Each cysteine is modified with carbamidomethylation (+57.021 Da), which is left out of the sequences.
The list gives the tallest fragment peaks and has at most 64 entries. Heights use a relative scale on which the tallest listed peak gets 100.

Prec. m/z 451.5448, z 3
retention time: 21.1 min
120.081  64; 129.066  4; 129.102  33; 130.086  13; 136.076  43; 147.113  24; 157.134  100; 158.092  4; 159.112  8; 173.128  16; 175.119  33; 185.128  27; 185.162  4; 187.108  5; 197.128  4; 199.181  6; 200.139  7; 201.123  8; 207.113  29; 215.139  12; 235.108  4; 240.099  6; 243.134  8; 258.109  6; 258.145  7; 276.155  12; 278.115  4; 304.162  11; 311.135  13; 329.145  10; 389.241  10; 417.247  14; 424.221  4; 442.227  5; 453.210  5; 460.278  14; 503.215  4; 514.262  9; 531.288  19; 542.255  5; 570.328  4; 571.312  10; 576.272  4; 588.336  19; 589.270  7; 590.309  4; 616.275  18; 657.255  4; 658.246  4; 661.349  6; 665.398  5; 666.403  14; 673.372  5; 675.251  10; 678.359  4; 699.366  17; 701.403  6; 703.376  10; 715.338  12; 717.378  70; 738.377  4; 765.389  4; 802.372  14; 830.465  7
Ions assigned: 175.119 y(1), 304.162 y(2), 417.247 y(3), 531.288 y(4), 678.359 y(5), 765.389 y(6), 576.272 y(9)²⁺, 158.092 y(1)-NH3, 514.262 y(4)-NH3, 657.255 b(6)-H2O, 658.246 b(6)-NH3, 120.081 Imm-F
Peptide: SNDRN(deam)SFNLER, probability 0.90; or SN(deam)DRNSFNLER, probability 0.05
PTMs: deamidation on N5
Chemical formula: C54H85N19O22
Precursor error: +0.7 ppm
Backbone bonds with an ion: 7 of 10

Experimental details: The protease used was trypsin. Instrument: Q Exactive HF (fragmentation by HCD).